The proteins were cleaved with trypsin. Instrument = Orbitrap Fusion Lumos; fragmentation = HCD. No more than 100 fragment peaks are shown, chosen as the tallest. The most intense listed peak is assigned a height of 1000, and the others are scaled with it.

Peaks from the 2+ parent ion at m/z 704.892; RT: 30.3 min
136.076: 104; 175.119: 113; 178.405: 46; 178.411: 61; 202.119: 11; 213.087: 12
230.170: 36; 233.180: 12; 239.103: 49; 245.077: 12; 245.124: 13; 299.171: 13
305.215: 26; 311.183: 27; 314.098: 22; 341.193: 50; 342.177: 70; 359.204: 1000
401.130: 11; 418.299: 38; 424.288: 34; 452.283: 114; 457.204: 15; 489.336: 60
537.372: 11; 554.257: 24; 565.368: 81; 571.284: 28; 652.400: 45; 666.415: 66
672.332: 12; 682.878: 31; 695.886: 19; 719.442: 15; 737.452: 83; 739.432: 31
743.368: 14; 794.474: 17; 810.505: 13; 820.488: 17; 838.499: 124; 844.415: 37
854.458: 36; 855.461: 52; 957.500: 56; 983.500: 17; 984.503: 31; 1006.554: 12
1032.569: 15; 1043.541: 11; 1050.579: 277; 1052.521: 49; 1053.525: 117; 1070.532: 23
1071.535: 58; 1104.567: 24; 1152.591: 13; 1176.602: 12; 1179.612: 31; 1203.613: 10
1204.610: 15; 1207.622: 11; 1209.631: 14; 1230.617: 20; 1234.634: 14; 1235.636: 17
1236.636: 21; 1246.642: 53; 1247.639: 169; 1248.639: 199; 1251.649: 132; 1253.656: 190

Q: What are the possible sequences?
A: {"[+304.2071]-FLTATPDPSR": "almost certain"}

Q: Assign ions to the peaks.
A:
* 359.204 = y3+
* 1050.579 = b7+
* 838.499 = b5+
* 452.283 = b1+
* 175.119 = y1+
* 737.452 = b4+
* 565.368 = b2+
* 342.177 = y3-NH3+
* 666.415 = b3+
* 957.500 = y9+
* 341.193 = y3-H2O+
* 844.415 = y8+
* 424.288 = a1+
* 571.284 = y5+
* 305.215 = tag ion
* 554.257 = y5-NH3+
* 695.886 = parent-H2O++
* 820.488 = b5-H2O+
* 719.442 = b4-H2O+
* 457.204 = y4-NH3+
* 1032.569 = b7-H2O+
* 743.368 = y7+
* 810.505 = a5+
* 245.124 = y2-NH3+
* 672.332 = y6+
* 213.087 = internal-PD
* 537.372 = a2+